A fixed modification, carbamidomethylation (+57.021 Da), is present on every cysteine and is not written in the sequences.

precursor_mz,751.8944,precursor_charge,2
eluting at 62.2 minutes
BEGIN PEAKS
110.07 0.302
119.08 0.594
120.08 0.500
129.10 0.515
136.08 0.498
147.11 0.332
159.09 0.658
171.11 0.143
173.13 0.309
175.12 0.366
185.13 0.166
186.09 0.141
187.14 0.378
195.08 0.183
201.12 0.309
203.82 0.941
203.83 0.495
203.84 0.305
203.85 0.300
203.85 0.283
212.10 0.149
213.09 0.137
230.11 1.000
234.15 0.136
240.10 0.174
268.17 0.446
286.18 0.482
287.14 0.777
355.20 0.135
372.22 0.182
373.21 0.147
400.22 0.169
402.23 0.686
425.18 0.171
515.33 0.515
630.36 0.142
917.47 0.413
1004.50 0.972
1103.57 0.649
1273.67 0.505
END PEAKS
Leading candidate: TQGLVSSAEDLGVAR
Certainty: secure, 99%
Modifications: none | Chemical formula: C62H107N19O24 | Theoretical neutral mass: 1501.7736 Da
What each peak is:
BEGIN PEAKS
110.07 0.302 [?]
119.08 0.594 [?]
120.08 0.500 [?]
129.10 0.515 [?]
136.08 0.498 [?]
147.11 0.332 [?]
159.09 0.658 [?]
171.11 0.143 [?]
173.13 0.309 [?]
175.12 0.366 [y1]
185.13 0.166 [?]
186.09 0.141 [?]
187.14 0.378 [?]
195.08 0.183 [?]
201.12 0.309 [?]
203.82 0.941 [?]
203.83 0.495 [?]
203.84 0.305 [?]
203.85 0.300 [?]
203.85 0.283 [?]
212.10 0.149 [b2-H2O]
213.09 0.137 [b2-NH3]
230.11 1.000 [b2]
234.15 0.136 [?]
240.10 0.174 [?]
268.17 0.446 [?]
286.18 0.482 [?]
287.14 0.777 [b3]
355.20 0.135 [?]
372.22 0.182 [a4]
373.21 0.147 [?]
400.22 0.169 [b4]
402.23 0.686 [?]
425.18 0.171 [?]
515.33 0.515 [y5]
630.36 0.142 [y6]
917.47 0.413 [y9]
1004.50 0.972 [y10]
1103.57 0.649 [y11]
1273.67 0.505 [y13]
END PEAKS

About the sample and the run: enzyme=trypsin. The mass spectrometer used for acquisition was Q Exactive.